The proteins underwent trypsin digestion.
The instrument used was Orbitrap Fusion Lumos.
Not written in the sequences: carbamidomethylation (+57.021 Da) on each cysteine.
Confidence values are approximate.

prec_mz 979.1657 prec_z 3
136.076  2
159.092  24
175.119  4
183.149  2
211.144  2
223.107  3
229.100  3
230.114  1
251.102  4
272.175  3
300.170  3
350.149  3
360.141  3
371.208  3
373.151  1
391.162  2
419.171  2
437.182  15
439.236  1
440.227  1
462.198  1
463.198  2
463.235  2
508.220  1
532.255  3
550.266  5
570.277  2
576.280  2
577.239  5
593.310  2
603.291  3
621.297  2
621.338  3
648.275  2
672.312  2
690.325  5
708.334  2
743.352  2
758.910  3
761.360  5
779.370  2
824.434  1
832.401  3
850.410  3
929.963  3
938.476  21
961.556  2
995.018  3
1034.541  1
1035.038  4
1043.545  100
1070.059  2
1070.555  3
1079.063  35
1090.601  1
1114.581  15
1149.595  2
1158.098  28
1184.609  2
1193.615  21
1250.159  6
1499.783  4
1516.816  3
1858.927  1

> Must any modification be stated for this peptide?
No reportable modification.

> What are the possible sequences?
SYWLASAAPLPMMPLSEEAIRPYVSR (99%)

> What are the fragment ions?
1043.545 -> y18++; 1079.063 -> y19++; 159.092 -> imm. W; 1193.615 -> y22++; 938.476 -> y16++; 1114.581 -> y20++; 437.182 -> b3; 1250.159 -> y23++; 550.266 -> b4; 761.360 -> b7-H2O; 690.325 -> b6-H2O; 251.102 -> b2; 1035.038 -> y18-NH3++; 1499.783 -> y13-NH3; 175.119 -> y1; 850.410 -> b8; 621.338 -> y5; 758.910 -> y13++; 223.107 -> a2; 603.291 -> b5-H2O; 300.170 -> int(WL); 929.963 -> y16-NH3++; 272.175 -> int(WL-CO); 229.100 -> int(PM); 532.255 -> b4-H2O; 371.208 -> int(WLA); 350.149 -> int(YW); 832.401 -> b8-H2O; 1070.555 -> y19-NH3++; 995.018 -> y17++; 360.141 -> int(PMM); 1516.816 -> y13; 419.171 -> b3-H2O; 136.076 -> imm. Y; 779.370 -> b7; 570.277 -> int(PLPMM); 593.310 -> a5; 183.149 -> int(PL-CO); 621.297 -> b5; 961.556 -> y8; 211.144 -> int(PL); 708.334 -> b6; 1184.609 -> y22-H2O++; 1070.059 -> y19-H2O++; 463.235 -> int(YWL); 1090.601 -> y9; 439.236 -> int(PLPM); 230.114 -> int(ASA); 1034.541 -> y18-H2O++; 824.434 -> y14++; 1858.927 -> y16-NH3

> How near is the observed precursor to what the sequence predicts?
m/z calculated: 979.1663. Resulting error: -0.7 ppm.

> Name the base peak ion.
Peak at m/z 1043.545, assigned y18++: the last 18 residues (PLPMMPLSEEAIRPYVSR), charge 2+.

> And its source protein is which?
Collagen alpha-4(IV) chain (COL4A4, P53420), residues 1540 to 1565.